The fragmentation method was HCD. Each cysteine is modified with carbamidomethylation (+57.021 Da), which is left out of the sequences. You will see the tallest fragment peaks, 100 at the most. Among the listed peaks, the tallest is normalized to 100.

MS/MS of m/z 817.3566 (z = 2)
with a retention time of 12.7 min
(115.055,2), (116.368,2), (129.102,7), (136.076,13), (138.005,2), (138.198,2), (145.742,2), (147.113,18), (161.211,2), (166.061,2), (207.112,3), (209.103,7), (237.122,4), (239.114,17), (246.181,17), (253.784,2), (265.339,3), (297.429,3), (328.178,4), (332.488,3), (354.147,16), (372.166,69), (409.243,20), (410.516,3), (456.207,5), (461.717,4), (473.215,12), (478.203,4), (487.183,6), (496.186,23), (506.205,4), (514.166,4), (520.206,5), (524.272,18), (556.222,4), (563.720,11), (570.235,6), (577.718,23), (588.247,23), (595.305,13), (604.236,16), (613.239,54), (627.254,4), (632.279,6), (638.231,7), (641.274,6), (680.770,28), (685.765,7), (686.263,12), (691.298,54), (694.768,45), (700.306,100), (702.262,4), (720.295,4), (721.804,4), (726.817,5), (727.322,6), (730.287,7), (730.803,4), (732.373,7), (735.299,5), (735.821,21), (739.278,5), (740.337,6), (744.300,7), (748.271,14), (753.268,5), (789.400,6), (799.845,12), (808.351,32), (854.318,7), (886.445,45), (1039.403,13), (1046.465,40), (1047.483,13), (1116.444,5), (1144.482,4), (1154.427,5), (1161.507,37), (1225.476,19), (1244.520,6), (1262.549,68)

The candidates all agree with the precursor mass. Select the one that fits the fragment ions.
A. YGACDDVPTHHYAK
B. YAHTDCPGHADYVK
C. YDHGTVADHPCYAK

Chosen: B (YAHTDCPGHADYVK). b and y ion matches: 5 for A, 23 for B and 4 for C.

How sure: confident
Fragment annotation:
y1-H2O 129.102
imm Y 136.076
y1 147.113
a2 207.112
int(AH) 209.103
int(HT) 239.114
y2 246.181
b3 372.166
y3 409.243
b4 473.215
int(PGHAD) 478.203
b9²⁺ 520.206
y4 524.272
b5-H2O 570.235
b5 588.247
y5 595.305
b11-H2O²⁺ 604.236
b11²⁺ 613.239
b12-H2O²⁺ 685.765
y12-H2O²⁺ 691.298
b12²⁺ 694.768
y12²⁺ 700.306
y13-H2O²⁺ 726.817
y13-NH3²⁺ 727.322
y6 732.373
b13-H2O²⁺ 735.299
y13²⁺ 735.821
b13²⁺ 744.300
b6 748.271
y7 789.400
parent-H2O²⁺ 808.351
y8 886.445
b9 1039.403
y9 1046.465
y10-NH3 1144.482
y10 1161.507
b11 1225.476
y11-H2O 1244.520
y11 1262.549